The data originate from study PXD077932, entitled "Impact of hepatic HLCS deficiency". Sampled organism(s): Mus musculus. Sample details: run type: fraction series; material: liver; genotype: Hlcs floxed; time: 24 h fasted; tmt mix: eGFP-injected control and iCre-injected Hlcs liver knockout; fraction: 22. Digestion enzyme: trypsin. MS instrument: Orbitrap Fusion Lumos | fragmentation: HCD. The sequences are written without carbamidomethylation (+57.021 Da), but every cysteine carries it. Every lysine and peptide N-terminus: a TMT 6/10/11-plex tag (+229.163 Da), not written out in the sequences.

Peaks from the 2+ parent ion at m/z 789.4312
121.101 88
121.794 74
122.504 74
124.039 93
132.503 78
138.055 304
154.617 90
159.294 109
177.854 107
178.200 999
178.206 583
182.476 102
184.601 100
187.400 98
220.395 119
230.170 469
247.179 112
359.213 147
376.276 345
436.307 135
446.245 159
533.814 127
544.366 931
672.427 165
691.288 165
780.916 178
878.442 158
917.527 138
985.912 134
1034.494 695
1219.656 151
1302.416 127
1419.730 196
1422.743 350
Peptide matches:
* ESSQSSAQPAK (99%)
Modifications: only the fixed ones
Calculated mass: 1576.8462 Da
Residues whose order the peaks leave open: S3-Q4, S5-A7, P9-A10
Peaks accounted for:
ion	m/z
tag ion	230.170
b1	359.213
y1	376.276
b2	446.245
y3	544.366
y4	672.427
prec-NH3(2+)	780.916
y7	917.527
b8	1034.494
y10	1219.656